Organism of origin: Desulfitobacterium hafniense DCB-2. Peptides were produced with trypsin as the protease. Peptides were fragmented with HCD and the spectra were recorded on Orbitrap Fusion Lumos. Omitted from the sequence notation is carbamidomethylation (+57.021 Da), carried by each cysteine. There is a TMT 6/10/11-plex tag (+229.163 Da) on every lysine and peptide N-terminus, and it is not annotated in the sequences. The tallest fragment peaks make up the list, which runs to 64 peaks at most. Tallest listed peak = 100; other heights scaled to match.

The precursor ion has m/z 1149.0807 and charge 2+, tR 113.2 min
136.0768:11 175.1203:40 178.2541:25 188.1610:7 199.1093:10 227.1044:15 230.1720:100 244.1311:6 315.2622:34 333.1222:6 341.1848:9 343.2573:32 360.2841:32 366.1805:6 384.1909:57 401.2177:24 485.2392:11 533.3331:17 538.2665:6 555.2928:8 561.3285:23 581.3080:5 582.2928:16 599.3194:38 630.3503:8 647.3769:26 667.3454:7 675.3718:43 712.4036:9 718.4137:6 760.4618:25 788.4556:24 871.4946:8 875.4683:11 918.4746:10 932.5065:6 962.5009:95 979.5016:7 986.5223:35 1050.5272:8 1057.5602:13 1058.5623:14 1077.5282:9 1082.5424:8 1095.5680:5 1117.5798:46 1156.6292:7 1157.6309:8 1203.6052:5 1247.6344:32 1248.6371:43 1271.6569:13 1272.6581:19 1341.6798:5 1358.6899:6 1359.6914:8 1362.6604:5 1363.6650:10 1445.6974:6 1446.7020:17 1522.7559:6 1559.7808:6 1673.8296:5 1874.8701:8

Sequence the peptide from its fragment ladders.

For the precursor at m/z 1149.0807 in charge state 2+, the neutral mass is 2296.147 Da.

y ions read from the C-terminal end; the starting point is water plus a proton (19.018):
y1 175.1203: +156.1025 = R
y3 401.2177: +226.0974 = a gap that fits E + P (order open)
y5 599.3194: +198.1017 = a gap that fits P + T (order open)
y6 712.4036: +113.0842 = L/I
y7 875.4683: +163.0647 = Y
y8 962.5009: +87.0326 = S
y9 1077.5282: +115.0273 = D
y11 1247.6344: +170.1062 = a gap that fits A + V, or G + L/I (order open)
y12 1362.6604: +115.0260 = D
From the end of the y ladder to the whole peptide (MH+): 934.49 = residues not identified by this step

b series, reading in from the N-terminus, initial value a proton (1.007):
b1 343.2573: +342.2500 = L/I with the terminal +229.16
b(n) 561.3285: +218.0712 = a gap that fits A + M(+15.99), or M + S (order open)
b(n) 675.3718: +114.0433 = N
b(n) 788.4556: +113.0838 = L/I
b(n) 1050.5272: +262.0716 = a gap that fits D + M(+15.99), or M + M (order open)

From b 788.4556, y 1362.6604 and the neutral mass: 147.05 = M(+15.99)

These steps get as far as L(218.0712 Da)NLM(+15.99)D(170.1062 Da)DSYL(198.1017 Da)(226.0974 Da)R, leaving the gaps open. Leu and Ile weigh the same, so both are written L.

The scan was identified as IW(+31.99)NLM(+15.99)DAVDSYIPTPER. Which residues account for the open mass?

218.0712: W(+31.99), 218.069 by calculation
170.1062: AV, 170.106 by calculation
198.1017: PT, 198.100 by calculation
226.0974: PE, 226.095 by calculation
Calculated mass 2296.125 Da; observed 2296.147 Da.

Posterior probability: 90%
Fragment assignments: 136.0768: imm. Y, 175.1203: y1, 199.1093: PT internal, 227.1044: PE internal, 230.1720: cleaved tag, 315.2622: a1, 333.1222: W(+31.99)N internal, 343.2573: b1, 384.1909: y3-NH3, 401.2177: y3, 485.2392: y4-NH3, 533.3331: a2, 561.3285: b2, 581.3080: y5-H2O, 582.2928: y5-NH3, 599.3194: y5, 647.3769: a3, 675.3718: b3, 712.4036: y6, 760.4618: a4, 788.4556: b4, 871.4946: b5-CH4SO, 875.4683: y7, 918.4746: b5-NH3, 962.5009: y8, 986.5223: b6-CH4SO, 1050.5272: b6, 1057.5602: b7-CH4SO, 1058.5623: b7-CH4SO iso1, 1077.5282: y9, 1156.6292: b8-CH4SO, 1157.6309: b8-CH4SO iso1, 1203.6052: b8-NH3, 1247.6344: y11, 1248.6371: y11 iso1, 1271.6569: b9-CH4SO, 1272.6581: b9-CH4SO iso1, 1358.6899: b10-CH4SO, 1359.6914: b10-CH4SO iso1, 1362.6604: y12, 1445.6974: y13-CH4SO